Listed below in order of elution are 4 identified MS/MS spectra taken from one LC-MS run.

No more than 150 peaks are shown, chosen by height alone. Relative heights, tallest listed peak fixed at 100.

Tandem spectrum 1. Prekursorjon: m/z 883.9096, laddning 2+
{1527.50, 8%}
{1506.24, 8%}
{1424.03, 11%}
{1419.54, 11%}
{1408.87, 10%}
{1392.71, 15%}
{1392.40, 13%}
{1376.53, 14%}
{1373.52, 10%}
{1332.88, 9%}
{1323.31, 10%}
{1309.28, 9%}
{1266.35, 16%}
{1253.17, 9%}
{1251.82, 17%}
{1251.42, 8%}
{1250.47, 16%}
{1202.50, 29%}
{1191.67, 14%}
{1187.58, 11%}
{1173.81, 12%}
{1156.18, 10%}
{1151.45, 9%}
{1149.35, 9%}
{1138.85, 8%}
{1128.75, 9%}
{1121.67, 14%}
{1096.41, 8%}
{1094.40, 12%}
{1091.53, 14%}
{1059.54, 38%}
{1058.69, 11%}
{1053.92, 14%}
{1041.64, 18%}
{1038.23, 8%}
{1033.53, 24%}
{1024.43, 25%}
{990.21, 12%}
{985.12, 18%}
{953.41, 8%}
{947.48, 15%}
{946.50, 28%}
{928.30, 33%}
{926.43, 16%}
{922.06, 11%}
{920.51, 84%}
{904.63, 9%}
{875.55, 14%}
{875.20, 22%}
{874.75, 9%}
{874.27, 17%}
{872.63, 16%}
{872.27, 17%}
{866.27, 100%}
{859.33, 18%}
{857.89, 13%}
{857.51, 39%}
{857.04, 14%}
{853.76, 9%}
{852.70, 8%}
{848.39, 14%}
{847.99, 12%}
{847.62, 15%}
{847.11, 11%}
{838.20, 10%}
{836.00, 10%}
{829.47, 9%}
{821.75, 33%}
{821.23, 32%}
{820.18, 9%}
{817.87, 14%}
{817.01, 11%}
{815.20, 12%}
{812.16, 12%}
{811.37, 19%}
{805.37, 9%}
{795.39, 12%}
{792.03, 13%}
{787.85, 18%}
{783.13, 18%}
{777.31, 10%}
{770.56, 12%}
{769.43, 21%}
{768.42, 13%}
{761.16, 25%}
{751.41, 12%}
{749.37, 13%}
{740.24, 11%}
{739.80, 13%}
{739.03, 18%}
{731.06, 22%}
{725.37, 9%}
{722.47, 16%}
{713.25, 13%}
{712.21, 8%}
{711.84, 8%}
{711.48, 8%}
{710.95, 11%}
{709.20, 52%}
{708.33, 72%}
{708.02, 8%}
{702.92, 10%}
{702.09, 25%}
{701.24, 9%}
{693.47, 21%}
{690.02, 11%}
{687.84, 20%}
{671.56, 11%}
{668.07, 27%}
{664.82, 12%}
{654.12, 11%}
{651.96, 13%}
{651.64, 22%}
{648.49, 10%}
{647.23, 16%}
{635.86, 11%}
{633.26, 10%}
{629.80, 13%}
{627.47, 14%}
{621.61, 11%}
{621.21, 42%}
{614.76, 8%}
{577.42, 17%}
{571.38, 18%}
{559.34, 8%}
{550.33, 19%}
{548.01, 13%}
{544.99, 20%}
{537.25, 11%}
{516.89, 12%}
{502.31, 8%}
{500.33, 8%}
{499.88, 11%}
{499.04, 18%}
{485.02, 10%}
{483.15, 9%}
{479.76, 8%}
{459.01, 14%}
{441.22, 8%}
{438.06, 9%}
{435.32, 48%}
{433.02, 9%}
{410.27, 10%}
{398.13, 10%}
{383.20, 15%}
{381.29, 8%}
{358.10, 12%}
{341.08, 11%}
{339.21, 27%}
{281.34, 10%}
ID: VDGSC[+57.0215]QSIVISGESGSGK
Confidence: highly likely, 90%
What each peak is: y_5 (435.32); y_7 (621.21); y_8 (708.33); y_9 (821.23); y_10 (920.51); y_11 (1033.53); b_6 (647.23); b_9 (946.50); b_10 (1059.54); b_4-H2O (341.08); b_5-NH3 (502.31); b_8-H2O (829.47); prec-H2O²⁺ (875.20); b_9 M+1 (947.48)

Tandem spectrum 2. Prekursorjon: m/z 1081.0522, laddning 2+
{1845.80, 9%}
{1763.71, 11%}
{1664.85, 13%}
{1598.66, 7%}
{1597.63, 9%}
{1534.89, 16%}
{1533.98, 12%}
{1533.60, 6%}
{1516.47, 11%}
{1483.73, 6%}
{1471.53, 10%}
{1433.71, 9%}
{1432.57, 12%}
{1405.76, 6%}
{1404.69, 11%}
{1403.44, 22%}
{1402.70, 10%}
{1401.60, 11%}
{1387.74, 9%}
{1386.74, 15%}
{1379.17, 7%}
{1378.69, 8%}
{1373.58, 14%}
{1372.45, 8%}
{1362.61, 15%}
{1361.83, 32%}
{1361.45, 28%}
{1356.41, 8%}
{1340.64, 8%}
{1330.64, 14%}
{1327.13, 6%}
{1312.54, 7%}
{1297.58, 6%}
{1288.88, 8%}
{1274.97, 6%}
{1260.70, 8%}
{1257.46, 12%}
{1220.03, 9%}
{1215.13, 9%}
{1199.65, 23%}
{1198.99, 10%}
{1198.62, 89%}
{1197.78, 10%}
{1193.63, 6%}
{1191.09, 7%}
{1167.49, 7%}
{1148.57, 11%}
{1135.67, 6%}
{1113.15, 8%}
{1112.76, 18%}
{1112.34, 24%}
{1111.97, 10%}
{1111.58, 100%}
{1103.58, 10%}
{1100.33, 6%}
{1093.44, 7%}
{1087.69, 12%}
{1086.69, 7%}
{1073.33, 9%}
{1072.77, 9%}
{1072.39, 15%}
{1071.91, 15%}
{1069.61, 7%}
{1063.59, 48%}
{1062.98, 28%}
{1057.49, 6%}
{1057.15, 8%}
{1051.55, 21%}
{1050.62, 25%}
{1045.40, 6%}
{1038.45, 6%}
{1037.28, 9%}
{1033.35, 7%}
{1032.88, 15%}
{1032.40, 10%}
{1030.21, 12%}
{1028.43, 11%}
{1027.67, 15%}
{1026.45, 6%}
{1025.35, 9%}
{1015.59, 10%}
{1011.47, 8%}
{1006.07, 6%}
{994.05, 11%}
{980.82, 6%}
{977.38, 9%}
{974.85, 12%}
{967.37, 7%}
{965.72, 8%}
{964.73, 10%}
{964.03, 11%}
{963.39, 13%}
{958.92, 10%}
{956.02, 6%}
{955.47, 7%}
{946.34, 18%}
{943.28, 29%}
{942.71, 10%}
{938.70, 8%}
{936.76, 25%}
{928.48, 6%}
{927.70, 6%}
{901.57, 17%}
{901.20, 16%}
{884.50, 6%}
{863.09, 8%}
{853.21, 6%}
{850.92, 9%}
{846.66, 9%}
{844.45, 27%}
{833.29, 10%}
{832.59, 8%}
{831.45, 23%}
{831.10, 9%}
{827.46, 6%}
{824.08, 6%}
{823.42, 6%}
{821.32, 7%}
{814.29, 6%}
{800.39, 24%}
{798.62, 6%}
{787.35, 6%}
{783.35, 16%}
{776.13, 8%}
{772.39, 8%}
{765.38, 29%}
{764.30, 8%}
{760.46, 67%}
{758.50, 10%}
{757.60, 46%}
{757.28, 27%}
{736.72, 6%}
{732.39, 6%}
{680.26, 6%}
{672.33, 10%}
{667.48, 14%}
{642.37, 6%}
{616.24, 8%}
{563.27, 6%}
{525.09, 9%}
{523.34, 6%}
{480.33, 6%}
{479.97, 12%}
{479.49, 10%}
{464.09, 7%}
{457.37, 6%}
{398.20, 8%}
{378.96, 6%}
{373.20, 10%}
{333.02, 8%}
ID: QLGVVMTAYSPLGSPGTGQAAR
Confidence: highly likely, 90%
What each peak is: y_8 (757.60); y_9 (844.45); y_10 (901.57); y_12 (1111.58); y_13 (1198.62); y_14 (1361.83); y_15 (1432.57); y_17 (1664.85); y_18 (1763.71); b_4 (398.20); b_8 (800.39); b_9 (963.39); b_10 (1050.62); b_12 (1260.70); y_7-H2O (642.37); y_9-NH3 (827.46); y_10-NH3 (884.50); y_12-H2O (1093.44); b_8-NH3 (783.35); b_9-NH3 (946.34); b_10-H2O (1032.40); b_14-H2O (1386.74); b_15-H2O (1483.73); a_8 (772.39); prec-H2O²⁺ (1072.39); y_8 M+1 (758.50); b_10 M+1 (1051.55); y_15 M+1 (1433.71)

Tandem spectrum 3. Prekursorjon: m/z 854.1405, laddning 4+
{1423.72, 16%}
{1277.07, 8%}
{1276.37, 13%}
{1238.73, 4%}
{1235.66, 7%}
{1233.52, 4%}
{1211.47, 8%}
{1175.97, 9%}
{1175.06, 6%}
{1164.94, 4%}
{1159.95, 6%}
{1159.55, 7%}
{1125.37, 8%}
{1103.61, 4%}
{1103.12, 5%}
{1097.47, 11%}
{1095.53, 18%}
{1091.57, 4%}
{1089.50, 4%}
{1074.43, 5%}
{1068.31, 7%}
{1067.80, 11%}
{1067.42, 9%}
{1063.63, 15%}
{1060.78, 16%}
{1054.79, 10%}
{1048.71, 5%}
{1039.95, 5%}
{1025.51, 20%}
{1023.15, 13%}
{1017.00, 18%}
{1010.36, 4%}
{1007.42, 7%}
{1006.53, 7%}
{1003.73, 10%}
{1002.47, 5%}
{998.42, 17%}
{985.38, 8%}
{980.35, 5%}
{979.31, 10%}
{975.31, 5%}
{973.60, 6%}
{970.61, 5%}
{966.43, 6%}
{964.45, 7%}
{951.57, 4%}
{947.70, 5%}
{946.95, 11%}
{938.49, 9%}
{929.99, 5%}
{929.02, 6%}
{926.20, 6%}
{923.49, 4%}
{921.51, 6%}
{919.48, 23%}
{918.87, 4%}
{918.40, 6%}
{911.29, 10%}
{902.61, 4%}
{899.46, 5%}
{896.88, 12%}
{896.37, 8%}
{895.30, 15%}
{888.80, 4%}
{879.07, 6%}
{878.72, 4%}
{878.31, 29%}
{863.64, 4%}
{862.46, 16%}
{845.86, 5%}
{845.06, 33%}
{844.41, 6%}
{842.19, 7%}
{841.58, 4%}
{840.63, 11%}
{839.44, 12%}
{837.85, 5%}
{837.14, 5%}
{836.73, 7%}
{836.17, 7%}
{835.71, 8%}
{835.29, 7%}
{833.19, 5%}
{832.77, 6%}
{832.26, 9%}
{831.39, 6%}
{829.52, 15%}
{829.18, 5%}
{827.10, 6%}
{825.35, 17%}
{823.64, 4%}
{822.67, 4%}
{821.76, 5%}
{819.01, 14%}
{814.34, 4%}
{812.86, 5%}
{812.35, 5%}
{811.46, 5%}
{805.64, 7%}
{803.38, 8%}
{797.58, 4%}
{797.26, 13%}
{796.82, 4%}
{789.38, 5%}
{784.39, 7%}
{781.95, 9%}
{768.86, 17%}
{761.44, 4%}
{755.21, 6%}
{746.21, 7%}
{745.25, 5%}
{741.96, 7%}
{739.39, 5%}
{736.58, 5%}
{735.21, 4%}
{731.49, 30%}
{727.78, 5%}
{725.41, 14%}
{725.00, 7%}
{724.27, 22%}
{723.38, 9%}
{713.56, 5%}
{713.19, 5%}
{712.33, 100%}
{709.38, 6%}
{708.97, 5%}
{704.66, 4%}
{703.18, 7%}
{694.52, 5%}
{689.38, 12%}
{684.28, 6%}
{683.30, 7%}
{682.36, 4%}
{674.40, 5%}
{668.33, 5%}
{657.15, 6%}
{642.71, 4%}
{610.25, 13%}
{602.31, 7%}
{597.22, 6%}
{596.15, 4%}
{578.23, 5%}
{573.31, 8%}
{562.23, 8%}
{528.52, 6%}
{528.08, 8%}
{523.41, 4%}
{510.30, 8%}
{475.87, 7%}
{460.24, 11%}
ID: KEAEGC[+57.0215]DC[+57.0215]LQGFNMTHSLGGGTGSGMGTLLISK
Confidence: almost certain, 99%
What each peak is: y_4 (460.24); y_6 (674.40); y_7 (731.49); y_8 (862.46); y_9 (919.48); y_10 (1006.53); y_11 (1063.63); y_17²⁺ (768.86); b_21²⁺ (1125.37); b_26³⁺ (895.30); b_22²⁺ or y_24²⁺ (1175.97); y_8 M+1 (863.64)

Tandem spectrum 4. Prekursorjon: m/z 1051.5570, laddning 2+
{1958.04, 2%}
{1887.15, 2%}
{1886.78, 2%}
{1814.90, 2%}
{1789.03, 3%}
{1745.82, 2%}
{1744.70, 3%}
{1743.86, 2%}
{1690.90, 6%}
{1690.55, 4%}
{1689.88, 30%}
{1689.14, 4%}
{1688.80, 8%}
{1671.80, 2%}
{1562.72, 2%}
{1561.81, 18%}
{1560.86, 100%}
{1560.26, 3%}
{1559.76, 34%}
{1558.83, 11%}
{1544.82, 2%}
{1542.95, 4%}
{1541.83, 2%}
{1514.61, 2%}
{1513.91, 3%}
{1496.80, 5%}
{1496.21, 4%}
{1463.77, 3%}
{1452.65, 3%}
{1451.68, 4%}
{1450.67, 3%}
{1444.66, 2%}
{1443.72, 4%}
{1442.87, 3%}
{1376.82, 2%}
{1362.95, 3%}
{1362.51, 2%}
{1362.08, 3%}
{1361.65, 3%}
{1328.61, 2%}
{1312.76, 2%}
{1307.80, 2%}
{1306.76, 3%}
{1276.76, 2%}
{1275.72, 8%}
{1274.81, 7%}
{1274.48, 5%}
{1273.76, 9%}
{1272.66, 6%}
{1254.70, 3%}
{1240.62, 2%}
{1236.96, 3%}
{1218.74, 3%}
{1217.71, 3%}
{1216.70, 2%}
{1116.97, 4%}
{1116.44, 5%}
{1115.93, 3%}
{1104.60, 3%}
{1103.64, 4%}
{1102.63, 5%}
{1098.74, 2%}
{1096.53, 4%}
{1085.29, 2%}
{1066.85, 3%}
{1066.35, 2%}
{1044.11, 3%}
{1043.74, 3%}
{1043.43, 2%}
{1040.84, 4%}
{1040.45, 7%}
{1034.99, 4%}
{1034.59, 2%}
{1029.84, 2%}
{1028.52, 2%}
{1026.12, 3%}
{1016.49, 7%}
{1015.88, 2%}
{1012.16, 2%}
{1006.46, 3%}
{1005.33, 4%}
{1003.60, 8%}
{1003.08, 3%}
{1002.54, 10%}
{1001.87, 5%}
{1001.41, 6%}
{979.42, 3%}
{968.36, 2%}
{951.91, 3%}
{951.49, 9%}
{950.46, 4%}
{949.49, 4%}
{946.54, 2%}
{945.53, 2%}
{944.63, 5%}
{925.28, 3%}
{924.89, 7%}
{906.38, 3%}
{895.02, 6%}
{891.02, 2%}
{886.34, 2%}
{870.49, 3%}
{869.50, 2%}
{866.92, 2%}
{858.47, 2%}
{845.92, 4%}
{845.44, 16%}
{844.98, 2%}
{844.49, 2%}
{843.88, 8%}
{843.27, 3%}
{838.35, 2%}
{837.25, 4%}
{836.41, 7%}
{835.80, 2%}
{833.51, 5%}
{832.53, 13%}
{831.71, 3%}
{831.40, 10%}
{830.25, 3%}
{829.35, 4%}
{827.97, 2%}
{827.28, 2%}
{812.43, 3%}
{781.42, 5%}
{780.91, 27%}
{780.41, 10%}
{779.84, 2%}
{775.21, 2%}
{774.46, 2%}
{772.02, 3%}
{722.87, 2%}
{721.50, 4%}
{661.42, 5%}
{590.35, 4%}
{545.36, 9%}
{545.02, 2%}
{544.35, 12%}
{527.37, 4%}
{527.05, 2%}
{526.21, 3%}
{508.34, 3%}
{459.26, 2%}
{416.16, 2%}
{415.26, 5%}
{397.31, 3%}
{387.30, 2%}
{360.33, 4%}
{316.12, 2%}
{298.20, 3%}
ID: TTLVEPTSGNTGIGLAMVAAAK
Confidence: highly likely, 90%
What each peak is: y_4 (360.33); y_5 (459.26); y_6 (590.35); y_7 (661.42); y_8 (774.46); y_9 (831.40); y_10 (944.63); y_12 (1102.63); y_13 (1216.70); y_14 (1273.76); y_17 (1558.83); y_17²⁺ (780.41); b_3 (316.12); b_4 (415.26); b_5 (544.35); b_8 (829.35); b_14 (1328.61); y_16-H2O (1443.72); y_17-NH3 (1541.83); b_3-H2O (298.20); b_4-H2O (397.31); b_5-H2O (526.21); b_13-NH3 (1254.70); y_10 M+1 (945.53); y_12 M+1 (1103.64)

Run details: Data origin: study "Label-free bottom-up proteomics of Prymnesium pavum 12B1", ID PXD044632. The sample analysed here came from Prymnesium parvum. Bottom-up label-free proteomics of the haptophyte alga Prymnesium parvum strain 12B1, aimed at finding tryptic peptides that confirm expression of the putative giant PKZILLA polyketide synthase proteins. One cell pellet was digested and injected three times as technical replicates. Conditions of this sample: strain: 12B1; material: lyophilized cell pellet; extract: tryptic peptides (urea/SDS lysate). Protease for the digest: trypsin. Instrument = Orbitrap Fusion; fragmentation = CID. Low-resolution MS/MS; allow 0.5 m/z on fragment masses.